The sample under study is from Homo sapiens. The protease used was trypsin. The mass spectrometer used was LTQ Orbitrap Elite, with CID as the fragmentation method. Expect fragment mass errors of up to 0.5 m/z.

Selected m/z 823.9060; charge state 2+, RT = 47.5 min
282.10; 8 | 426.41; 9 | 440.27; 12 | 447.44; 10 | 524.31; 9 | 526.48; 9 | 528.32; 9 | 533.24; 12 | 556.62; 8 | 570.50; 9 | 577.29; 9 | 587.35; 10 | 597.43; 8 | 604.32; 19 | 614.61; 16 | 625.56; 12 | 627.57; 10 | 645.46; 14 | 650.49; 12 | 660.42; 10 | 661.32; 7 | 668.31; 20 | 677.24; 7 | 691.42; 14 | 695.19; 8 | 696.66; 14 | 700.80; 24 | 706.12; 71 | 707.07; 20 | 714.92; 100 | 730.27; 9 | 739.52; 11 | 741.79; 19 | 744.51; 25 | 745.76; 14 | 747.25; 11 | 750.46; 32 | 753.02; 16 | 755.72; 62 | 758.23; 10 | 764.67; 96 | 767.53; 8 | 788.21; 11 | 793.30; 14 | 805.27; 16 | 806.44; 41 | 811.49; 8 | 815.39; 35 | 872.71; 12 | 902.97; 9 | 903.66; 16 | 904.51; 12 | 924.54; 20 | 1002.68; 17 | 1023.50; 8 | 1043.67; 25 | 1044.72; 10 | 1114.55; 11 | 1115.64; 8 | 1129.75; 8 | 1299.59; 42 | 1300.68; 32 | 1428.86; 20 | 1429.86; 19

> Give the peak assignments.
447.44: y4+ | 744.51: y7+ | 872.71: y8+ | 1043.67: y10+ | 1114.55: y11+ | 750.46: y15++ | 533.24: b5+ | 604.32: b6+ | 903.66: b9+ | 1129.75: b11+ | 1299.59: b13+ | 1428.86: b14+ | 714.92: b14++ | 764.67: b15++ | 677.24: y14-H2O++ | 587.35: b6-NH3+ | 815.39: prec-H2O++ | 1044.72: y10+ isotope | 1115.64: y11+ isotope | 1300.68: b13+ isotope | 1429.86: b14+ isotope

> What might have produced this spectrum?
- FENAAAGNKPEAVEVT, probability 0.99

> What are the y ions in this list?
y4, y7, y8, y10, y11 and y15.